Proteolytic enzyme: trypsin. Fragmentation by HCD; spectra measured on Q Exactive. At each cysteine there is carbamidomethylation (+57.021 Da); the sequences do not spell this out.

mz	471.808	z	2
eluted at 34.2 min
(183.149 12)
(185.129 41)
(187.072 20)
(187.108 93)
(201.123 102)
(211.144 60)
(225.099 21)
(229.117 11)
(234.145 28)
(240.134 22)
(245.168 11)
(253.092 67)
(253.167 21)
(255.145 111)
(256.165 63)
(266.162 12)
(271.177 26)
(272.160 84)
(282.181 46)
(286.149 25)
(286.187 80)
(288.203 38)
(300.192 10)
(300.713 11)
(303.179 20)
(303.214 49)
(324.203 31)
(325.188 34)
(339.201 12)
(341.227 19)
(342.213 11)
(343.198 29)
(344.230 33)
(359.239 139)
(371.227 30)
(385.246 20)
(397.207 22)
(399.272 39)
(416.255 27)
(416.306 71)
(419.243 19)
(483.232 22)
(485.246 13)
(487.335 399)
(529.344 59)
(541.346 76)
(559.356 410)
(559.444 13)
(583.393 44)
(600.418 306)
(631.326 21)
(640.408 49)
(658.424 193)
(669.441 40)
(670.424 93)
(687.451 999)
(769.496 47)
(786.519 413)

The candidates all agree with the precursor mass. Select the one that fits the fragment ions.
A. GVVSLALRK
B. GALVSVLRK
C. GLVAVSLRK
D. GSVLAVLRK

Which one? A, GVVSLALRK.

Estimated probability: 99%
Peaks accounted for: 687.45 [y6], 786.52 [y7], 487.34 [y4], 600.42 [y5], 201.12 [internal SL], 187.11 [internal VS], 670.42 [y6-17], 272.16 [internal SLA], 286.19 [y2-17], 256.17 [b3], 303.21 [y2], 640.41 [b7], 769.50 [y7-17], 282.18 [internal VSL-18], 583.39 [y5-17], 185.13 [internal LA], 669.44 [y6-18], 399.27 [y3-17], 325.19 [b4-18], 344.23 [y6^2+], 371.23 [internal VSLA], 343.20 [b4], 385.25 [y7-17^2+], 341.23 [internal ALR], 300.71 [y5^2+], 300.19 [internal VSL]